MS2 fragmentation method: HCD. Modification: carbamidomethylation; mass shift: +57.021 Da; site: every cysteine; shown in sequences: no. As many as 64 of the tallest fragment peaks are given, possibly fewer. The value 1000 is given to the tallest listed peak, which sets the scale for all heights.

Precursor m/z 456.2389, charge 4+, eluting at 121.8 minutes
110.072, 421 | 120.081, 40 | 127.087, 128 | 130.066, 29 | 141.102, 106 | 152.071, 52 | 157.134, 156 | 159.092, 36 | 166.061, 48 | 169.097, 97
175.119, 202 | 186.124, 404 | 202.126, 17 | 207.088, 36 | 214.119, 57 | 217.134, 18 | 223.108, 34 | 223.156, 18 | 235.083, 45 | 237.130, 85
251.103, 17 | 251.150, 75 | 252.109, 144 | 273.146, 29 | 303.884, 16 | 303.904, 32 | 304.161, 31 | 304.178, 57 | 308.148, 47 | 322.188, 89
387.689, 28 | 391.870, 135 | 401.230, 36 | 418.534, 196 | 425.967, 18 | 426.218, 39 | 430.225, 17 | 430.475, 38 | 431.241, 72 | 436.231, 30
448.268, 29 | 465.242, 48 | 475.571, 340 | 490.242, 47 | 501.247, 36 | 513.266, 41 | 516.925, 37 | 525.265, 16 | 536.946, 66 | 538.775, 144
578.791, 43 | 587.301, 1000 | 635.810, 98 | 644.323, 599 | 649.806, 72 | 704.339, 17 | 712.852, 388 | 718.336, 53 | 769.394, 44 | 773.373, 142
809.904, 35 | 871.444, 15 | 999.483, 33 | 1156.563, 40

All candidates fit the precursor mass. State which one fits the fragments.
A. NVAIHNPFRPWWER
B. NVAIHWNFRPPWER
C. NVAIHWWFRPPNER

Chosen: A (NVAIHNPFRPWWER). Ion matches (b and y): 15 for A, 11 for B and 9 for C.

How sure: very strong, 99%
Marked peaks: y8^2 (587.301), y9^2 (644.323), immonium H (110.072), a2 (186.124), y10^2 (712.852), y10^3 (475.571), y1 (175.119), y7^2 (538.775), internal HN (252.109), y5 (773.373), y8^3 (391.870), y9-NH3^2 (635.810), internal AIH (322.188), internal IH (251.150), y12^3 (536.946), b2 (214.119), internal FR (304.178), y6^2 (465.242), y3 (490.242), y11^2 (769.394), y8-NH3^2 (578.791), y11^3 (513.266), y8-NH3 (1156.563), immonium F (120.081), immonium W (159.092), internal PFR (401.230), y2 (304.161), internal AIHN (436.231), internal IH-CO (223.156), y10-NH3^2 (704.339)